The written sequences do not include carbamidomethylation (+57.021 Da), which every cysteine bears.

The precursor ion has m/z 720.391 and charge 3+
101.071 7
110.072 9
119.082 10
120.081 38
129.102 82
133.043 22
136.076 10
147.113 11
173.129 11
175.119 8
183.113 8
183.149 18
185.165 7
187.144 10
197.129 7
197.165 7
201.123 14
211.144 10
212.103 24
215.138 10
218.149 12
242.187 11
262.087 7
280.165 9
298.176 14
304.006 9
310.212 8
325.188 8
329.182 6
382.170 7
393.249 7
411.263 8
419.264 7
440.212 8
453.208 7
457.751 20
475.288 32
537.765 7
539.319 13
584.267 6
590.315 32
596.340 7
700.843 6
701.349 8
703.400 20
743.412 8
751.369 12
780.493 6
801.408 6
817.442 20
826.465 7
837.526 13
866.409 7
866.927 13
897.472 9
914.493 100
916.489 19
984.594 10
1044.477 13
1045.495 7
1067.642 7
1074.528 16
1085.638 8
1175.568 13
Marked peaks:
101.071,Imm-Q
120.081,Imm-F
129.102,y1-18
133.043,Imm-C(cam)
147.113,y1
183.149,internal IP-28
201.123,y2-17
211.144,internal IP
212.103,internal PN
218.149,y2
242.187,b2
262.087,internal TC
280.165,internal PIS-18
298.176,internal PIS
325.188,internal PNI
329.182,internal SLQ
411.263,internal IPIS
419.264,b8^2
440.212,internal PNID
457.751,y9^2
475.288,y5
537.765,y10^2
539.319,internal PISLQ
584.267,internal PNIDGS
590.315,y6
596.340,internal PISLQG
703.400,y7
780.493,b7
817.442,y8
837.526,b8
897.472,y9-17
914.493,y9
984.594,b9
1074.528,y10
1085.638,b10
1175.568,y11
Sequences that fit:
#1 KIPISLQGFTCPNIDGSLAK | secure, 99%
Formula: C96H159N25O29S | Cleavages seen: 12 of 19 | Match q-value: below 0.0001 | Observed mass: 2158.151 Da

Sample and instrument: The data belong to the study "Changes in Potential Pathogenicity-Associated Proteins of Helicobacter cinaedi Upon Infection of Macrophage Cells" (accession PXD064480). Sample: Helicobacter cinaedi CCUG 18818 = ATCC BAA-847. Conditions of this sample: strain: ATCC BAA-847. The proteins had been digested by trypsin. The instrument used was Q Exactive HF.